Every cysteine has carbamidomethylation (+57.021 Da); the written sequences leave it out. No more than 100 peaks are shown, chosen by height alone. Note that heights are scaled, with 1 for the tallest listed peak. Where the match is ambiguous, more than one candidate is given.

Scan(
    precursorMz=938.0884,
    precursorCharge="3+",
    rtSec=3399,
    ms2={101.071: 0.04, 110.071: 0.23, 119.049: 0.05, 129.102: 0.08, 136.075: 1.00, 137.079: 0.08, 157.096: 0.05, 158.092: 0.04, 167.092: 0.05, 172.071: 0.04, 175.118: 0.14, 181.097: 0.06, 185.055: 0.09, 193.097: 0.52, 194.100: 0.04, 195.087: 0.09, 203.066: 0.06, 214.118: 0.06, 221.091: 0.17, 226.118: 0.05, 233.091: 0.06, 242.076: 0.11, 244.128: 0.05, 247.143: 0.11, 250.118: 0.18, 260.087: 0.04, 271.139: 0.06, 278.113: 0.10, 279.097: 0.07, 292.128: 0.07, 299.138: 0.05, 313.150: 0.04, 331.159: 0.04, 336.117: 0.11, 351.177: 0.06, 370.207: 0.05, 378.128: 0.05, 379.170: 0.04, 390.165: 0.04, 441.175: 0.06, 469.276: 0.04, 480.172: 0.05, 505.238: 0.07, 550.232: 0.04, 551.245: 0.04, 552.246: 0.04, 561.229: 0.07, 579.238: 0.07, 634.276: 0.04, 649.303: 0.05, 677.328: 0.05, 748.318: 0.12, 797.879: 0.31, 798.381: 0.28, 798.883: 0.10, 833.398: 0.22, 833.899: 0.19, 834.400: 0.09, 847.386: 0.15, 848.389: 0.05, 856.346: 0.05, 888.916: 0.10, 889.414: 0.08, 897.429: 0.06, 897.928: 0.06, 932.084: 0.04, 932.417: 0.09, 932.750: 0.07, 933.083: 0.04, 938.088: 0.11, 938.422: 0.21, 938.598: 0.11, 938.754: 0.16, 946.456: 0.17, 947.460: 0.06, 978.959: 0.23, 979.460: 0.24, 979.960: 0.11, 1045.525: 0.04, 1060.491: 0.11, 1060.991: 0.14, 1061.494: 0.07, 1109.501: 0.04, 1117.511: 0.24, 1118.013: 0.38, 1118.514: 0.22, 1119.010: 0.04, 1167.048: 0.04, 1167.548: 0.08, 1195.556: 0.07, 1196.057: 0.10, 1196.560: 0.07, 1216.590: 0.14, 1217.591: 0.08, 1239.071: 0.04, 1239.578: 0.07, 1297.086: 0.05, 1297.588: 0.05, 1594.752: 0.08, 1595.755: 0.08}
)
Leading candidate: GYDSGVNYYQAPSGHGNVVVNENSER
P(correct): 0.99
Not ruled out: nothing close
Elemental formula: C119H174N36O44 | Calculated monoisotopic mass: 2811.2485 Da | Precursor error: -1.8 ppm | Matched intensity: 92% | Cleavages seen: 19 of 25 | From protein: Aconitate hydratase, mitochondrial (bma-aco-2.5, A0A0J9Y9D6) | Observed mass: 2811.243 Da | Residues whose order the peaks leave open: G1-Y2, P12-G14, G16-N17, N23-E25
Labelled peaks: 175.118 [y1], 505.238 [y4], 634.276 [y5], 748.318 [y6], 847.386 [y7], 946.456 [y8], 1045.525 [y9], 1216.590 [y11], 677.328 [y12^2], 1594.752 [y15], 797.879 [y15^2], 833.398 [y16^2], 897.429 [y17^2], 978.959 [y18^2], 1060.491 [y19^2], 1117.511 [y20^2], 1167.048 [y21^2], 1195.556 [y22^2], 1239.071 [y23^2], 221.091 [b2], 336.117 [b3], 480.172 [b5], 579.238 [b6], 856.346 [b8], 158.092 [y1-NH3], 888.916 [y17-NH3^2], 561.229 [b6-H2O], 193.097 [a2], 551.245 [a6], 932.084 [precursor-H2O^3], 932.417 [precursor-NH3^3], 938.088 [precursor^3], 129.102 [internal GV-CO], 157.096 [internal GV], 167.092 [internal GH-CO], 172.071 [internal GN], 185.055 [internal DS-H2O], 195.087 [internal GH], 203.066 [internal DS], 214.118 [internal VN], 226.118 [internal SGV-H2O], 242.076 [internal DSG-H2O], 244.128 [internal SGV], 250.118 [internal NY-CO], 260.087 [internal DSG], 271.139 [internal GVN], 278.113 [internal NY], 279.097 [internal YD], 292.128 [internal YQ], 313.150 [internal APSG], 370.207 [internal GNVV], 379.170 [internal PSGH], 441.175 [internal NYY], 550.232 [internal PSGHGN], 101.071 [immonium Q], 110.071 [immonium H], 136.075 [immonium Y], 137.079 [immonium Y M+1], 194.100 [a2 M+1], 798.381 [y15^2 M+1], 798.883 [y15^2 M+2], 833.899 [y16^2 M+1], 834.400 [y16^2 M+2], 848.389 [y7 M+1], 889.414 [y17-NH3^2 M+1], 897.928 [y17^2 M+1], 932.750 [precursor-NH3^3 M+1], 933.083 [precursor-NH3^3 M+2], 938.422 [precursor^3 M+1], 938.754 [precursor^3 M+2], 947.460 [y8 M+1], 979.460 [y18^2 M+1], 979.960 [y18^2 M+2], 1060.991 [y19^2 M+1], 1061.494 [y19^2 M+2], 1118.013 [y20^2 M+1], 1118.514 [y20^2 M+2], 1119.010 [y20^2 M+3], 1167.548 [y21^2 M+1], 1196.057 [y22^2 M+1], 1196.560 [y22^2 M+2], 1217.591 [y11 M+1], 1239.578 [y23^2 M+1], 1595.755 [y15 M+1]

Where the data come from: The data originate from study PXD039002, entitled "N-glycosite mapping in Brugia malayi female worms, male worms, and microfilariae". Organism: Brugia malayi. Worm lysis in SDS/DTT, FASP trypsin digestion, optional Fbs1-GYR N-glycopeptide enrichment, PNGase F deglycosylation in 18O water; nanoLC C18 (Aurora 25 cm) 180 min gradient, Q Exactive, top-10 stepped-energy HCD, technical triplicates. Experimental condition: material: microfilariae; time: microfilariae; treatment: PNGase F deglycosylation in 18O water; extract: total tryptic peptides (no enrichment). Proteolytic enzyme: trypsin. Tandem mass spectra were obtained on Q Exactive by means of HCD fragmentation.